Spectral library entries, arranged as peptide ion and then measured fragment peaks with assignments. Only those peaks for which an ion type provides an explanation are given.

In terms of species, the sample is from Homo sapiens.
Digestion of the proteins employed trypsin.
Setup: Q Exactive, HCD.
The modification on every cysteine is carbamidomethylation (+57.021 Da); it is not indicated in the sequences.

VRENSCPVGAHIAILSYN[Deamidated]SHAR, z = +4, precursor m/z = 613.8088
110.071   420 Imm-H
120.081   80 b2-NH3++
133.043   179 Imm-C(cam)
136.075   612 Imm-Y
157.133   241 IA-CO internal
175.119   223 y1+
185.128   282 IA internal
235.627   186 y4++
246.155   139 y2+
266.124   145 GAH internal
293.140   86 y5++
293.650   117 b5++
374.672   122 y6++
383.213   138 y3+
418.187   117 y7++
462.244   95 PVGAH internal
470.246   541 y4+
499.263   131 b4+
585.272   658 y5+
586.291   293 b5+
604.284   553 b11++
660.826   364 b12++
696.344   999 b13++
718.328   119 a6+
746.322   471 b6+
748.335   404 y6+
752.886   512 b14++
809.426   109 b15++
809.927   127 b15++ 13C
835.366   701 y7+
843.940   137 b16-H2O++
853.948   196 y16++
948.451   317 y8+
1061.533   136 y9+
1070.501   272 b10+
1132.572   283 y10+
1245.655   109 y11+
Confidence: confident

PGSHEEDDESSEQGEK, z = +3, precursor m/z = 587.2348
102.055   424 Imm-E
110.071   143 Imm-H
129.102   216 y1-H2O+
130.086   78 y1-NH3+
147.113   198 y1+
217.081   107 ES internal
245.076   78 ED internal
254.611   145 b5++
258.145   51 y2-H2O+
315.129   63 EQG internal
319.132   257 b6++
333.177   282 y3+
351.177   116 a4+
361.161   51 b4-H2O+
367.640   50 b7-H2O++
376.645   396 b7++
379.171   198 b4+
382.674   48 y7++
411.160   65 GSHE internal
425.154   167 b8-H2O++
434.158   959 b8++
443.224   73 y4-H2O+
444.208   167 y4-NH3+
461.234   237 y4+
489.673   96 b9-H2O++
498.679   305 b9++
508.215   146 b5+
533.190   113 b10-H2O++
542.195   117 b10++
572.267   108 y5-H2O+
581.229   143 prec-H2O+++
590.276   238 y5+
637.258   122 b6+
677.308   669 y6+
734.272   55 b7-H2O+
746.329   66 y7-H2O+
752.288   162 b7+
764.340   999 y7+
822.813   51 y15-H2O++
831.820   102 y15++
849.300   102 b8-H2O+
867.309   527 b8+
875.370   154 y8-H2O+
893.382   194 y8+
978.336   56 b9-H2O+
996.351   232 b9+
1008.407   162 y9+
1065.373   51 b10-H2O+
1123.433   125 y10+
1152.402   48 b11-H2O+
Confidence: confident

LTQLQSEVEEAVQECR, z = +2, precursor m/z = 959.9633
101.071   264 Imm-Q
175.119   70 y1+
187.144   43 a2+
197.128   167 b2-H2O+
214.155   87 QL-CO internal
215.139   49 b2+
230.113   109 TQ internal
242.149   120 QL internal
325.186   413 b3-H2O+
335.149   165 y2+
343.197   343 b3+
370.208   62 QLQ internal
428.286   59 a4+
438.270   32 b4-H2O+
456.281   163 b4+
464.191   144 y3+
471.255   42 TQLQ internal
566.328   26 b5-H2O+
567.312   30 b5-NH3+
574.239   27 y4-H2O+
575.222   33 y4-NH3+
584.339   61 b5+
592.249   342 y4+
654.345   27 b6-NH3+
671.373   25 b6+
691.317   217 y5+
723.317   25 y12-H2O++
762.354   293 y6+
782.404   33 b7-H2O+
800.415   32 b7+
843.889   79 y14-H2O++
873.387   24 y7-H2O+
891.396   291 y7+
1002.426   50 y8-H2O+
1020.438   586 y8+
1119.507   508 y9+
1230.537   50 y10-H2O+
1248.549   319 y10+
1317.567   68 y11-H2O+
1335.582   999 y11+
1445.629   113 y12-H2O+
1446.617   213 y12-NH3+
1463.640   501 y12+
1576.724   298 y13+
1704.786   27 y14+
Confidence: confident

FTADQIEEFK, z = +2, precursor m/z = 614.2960
101.071   69 Imm-Q
120.081   999 Imm-F
129.102   218 y1-H2O+
130.086   65 y1-NH3+
145.097   72 TA-CO internal
147.113   167 y1+
173.092   57 TA internal
187.071   48 AD internal
221.128   556 a2+
231.113   299 b2-H2O+
244.092   96 DQ internal
249.123   186 b2+
294.181   194 y2+
302.150   69 b3-H2O+
315.129   107 ADQ internal
405.212   102 y3-H2O+
423.223   111 y3+
428.213   40 ADQI internal
534.255   82 y4-H2O+
552.265   227 y4+
665.349   168 y5+
775.399   41 y6-H2O+
776.380   113 y6-NH3+
793.408   135 y6+
908.433   301 y7+
979.470   659 y8+
1080.517   214 y9+
Confidence: confident